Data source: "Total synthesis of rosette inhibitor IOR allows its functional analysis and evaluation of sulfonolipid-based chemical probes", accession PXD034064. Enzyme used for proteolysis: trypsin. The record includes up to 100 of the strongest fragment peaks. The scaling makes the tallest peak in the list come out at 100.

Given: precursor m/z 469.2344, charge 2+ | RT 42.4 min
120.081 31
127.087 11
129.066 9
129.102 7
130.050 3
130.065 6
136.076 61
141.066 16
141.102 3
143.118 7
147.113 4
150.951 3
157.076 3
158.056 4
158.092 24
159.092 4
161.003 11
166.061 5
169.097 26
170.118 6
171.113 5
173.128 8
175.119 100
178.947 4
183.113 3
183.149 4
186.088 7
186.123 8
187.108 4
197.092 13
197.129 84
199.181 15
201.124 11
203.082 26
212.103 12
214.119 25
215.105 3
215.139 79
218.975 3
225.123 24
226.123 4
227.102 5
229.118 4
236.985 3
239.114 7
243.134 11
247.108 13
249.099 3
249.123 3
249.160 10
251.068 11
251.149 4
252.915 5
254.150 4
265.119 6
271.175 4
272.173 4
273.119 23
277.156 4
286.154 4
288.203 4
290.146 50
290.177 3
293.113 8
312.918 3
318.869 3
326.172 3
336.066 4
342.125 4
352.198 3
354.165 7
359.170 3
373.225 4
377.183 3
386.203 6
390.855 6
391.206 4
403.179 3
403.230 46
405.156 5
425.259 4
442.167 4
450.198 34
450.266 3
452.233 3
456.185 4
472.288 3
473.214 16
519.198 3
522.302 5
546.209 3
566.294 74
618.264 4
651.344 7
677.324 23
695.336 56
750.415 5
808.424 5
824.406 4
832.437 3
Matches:
1. ELEYIDR | confident
Molecular formula: C41H64N10O15; Precursor error: -1.1 ppm; Bonds covered: 6 of 6; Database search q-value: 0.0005; Protein: Small ribosomal subunit protein uS17 (PTSG_11681, F2TY99); Position in protein: 50-56; Protein's organism: Salpingoeca rosetta; Observed mass: 936.454 Da; Stretches of unproven order: none
What each peak is:
  175.119 y1
  215.139 a2
  566.294 y4
  136.076 imm Y
  695.336 y5
  290.146 y2
  403.230 y3
  225.123 b2-H2O
  158.092 y1-NH3
  677.324 y5-H2O
  273.119 y2-NH3
  243.134 b2
  201.124 internal-ID-CO
  249.160 internal-YI-CO
  293.113 internal-EY
  354.165 b3-H2O
  265.119 internal-EY-CO
  386.203 y3-NH3
  808.424 y6
  229.118 internal-ID
  277.156 internal-YI